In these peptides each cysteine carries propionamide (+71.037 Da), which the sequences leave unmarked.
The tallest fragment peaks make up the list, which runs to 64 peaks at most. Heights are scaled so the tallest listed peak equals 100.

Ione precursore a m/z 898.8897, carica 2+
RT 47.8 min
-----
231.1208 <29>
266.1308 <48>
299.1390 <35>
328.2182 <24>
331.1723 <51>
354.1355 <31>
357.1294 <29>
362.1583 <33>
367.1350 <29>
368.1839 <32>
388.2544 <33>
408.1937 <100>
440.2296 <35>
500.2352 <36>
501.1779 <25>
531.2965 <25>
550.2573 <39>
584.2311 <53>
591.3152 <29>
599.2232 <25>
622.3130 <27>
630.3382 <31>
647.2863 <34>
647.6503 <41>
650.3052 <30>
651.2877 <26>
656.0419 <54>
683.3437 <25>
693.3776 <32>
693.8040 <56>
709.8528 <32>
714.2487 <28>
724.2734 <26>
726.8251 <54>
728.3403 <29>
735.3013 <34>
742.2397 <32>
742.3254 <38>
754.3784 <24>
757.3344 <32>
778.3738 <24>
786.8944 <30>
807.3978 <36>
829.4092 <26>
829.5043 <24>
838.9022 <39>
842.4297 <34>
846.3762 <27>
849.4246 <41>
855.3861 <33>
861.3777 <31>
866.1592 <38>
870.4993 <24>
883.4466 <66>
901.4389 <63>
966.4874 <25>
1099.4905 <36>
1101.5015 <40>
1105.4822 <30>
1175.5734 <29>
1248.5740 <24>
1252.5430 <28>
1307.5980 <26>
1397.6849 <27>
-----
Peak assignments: 408.1937 = y3, 778.3738 = y6, 1099.4905 = y8, 550.2573 = y8(2+), 584.2311 = b4, 726.8251 = y11-18(2+), 299.1390 = a2
Sequence: YYQENFCEQICSK, strong, 90%
Theoretical neutral mass: 1795.7546 Da; Intensity explained: 15%; Backbone bonds with an ion: 4 of 12; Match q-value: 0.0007; Taxon: Homo sapiens; Precursor neutral mass: 1795.765 Da; Order taken from the database: Y1-E4, F6-C7, E8-I10, C11-K13

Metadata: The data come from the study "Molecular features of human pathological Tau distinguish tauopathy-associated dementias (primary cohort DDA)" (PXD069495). This one is from Homo sapiens. Digestion enzyme: trypsin. The data come from timsTOF Pro.